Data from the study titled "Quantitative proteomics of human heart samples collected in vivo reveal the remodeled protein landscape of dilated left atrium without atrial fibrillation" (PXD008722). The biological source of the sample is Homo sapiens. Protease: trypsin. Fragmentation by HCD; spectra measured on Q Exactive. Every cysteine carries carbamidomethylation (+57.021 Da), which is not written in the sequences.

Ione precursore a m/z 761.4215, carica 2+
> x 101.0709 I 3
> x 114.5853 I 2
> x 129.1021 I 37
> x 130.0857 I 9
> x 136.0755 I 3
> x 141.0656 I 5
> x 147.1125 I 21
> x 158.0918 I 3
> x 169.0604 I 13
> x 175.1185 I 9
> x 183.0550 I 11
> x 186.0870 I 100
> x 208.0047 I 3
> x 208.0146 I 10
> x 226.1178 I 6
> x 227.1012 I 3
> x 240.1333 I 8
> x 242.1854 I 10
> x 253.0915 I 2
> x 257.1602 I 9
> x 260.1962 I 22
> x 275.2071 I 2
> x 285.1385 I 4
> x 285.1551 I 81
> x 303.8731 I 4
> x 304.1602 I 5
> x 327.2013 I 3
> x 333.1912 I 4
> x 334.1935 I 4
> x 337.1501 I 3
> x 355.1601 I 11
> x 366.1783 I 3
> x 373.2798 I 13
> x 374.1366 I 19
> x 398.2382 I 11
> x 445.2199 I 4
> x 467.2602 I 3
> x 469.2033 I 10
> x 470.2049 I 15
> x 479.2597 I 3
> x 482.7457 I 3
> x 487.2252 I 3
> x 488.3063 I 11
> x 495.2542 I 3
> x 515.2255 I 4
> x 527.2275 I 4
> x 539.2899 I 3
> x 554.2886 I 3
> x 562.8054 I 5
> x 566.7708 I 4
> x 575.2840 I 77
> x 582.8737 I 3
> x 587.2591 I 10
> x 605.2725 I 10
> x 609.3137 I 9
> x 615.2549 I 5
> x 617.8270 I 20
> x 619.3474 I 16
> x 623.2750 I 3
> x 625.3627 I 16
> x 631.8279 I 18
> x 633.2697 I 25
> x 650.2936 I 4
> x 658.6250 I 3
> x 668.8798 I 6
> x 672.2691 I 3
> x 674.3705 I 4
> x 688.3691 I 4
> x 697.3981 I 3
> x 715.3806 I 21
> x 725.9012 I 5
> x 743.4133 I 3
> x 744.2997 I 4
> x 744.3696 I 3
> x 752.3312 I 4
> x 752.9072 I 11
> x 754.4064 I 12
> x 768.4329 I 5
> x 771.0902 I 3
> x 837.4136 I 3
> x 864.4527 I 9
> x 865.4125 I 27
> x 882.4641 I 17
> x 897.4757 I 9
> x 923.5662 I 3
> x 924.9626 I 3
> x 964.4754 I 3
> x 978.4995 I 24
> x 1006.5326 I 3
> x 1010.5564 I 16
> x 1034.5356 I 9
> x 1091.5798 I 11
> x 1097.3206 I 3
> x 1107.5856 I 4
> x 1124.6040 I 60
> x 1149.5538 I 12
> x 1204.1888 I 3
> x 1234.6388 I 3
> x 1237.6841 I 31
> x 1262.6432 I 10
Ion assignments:
mz,ion
147.1125,y1
260.1962,y2
373.2798,y3
488.3063,y4
625.3627,y5
754.4064,y6
882.4641,y7
1010.5564,y8
1124.6040,y9
562.8054,y9^2
1237.6841,y10
619.3474,y10^2
668.8798,y11^2
725.9012,y12^2
186.0870,b2
285.1551,b3
398.2382,b4
768.4329,b7
897.4757,b8
1034.5356,b9
1149.5538,b10
575.2840,b10^2
1262.6432,b11
631.8279,b11^2
688.3691,b12^2
129.1021,y1-H2O
130.0857,y1-NH3
242.1854,y2-H2O
864.4527,y7-H2O
1107.5856,y9-NH3
554.2886,y9-NH3^2
169.0604,b2-NH3
495.2542,b5-NH3
566.7708,b10-NH3^2
158.0918,a2
257.1602,a3
1006.5326,a9
752.9072,prec-NH3^2
253.0915,int. HD
327.2013,int. NVI
366.1783,int. HDI
479.2597,int. HDII
101.0709,immonium Q
Call: ANVINKQEHDIIK
Assignment confidence: 99%
Elemental formula: C66H112N20O21 | Mass error: -1.7 ppm | Cleavages seen: 12 of 12 | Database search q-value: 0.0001 | From protein: Baculoviral IAP repeat-containing protein 2 (BIRC2, Q13490) | Protein positions: 485-497 | Observed mass: 1520.828 Da | Order not shown by the fragments: none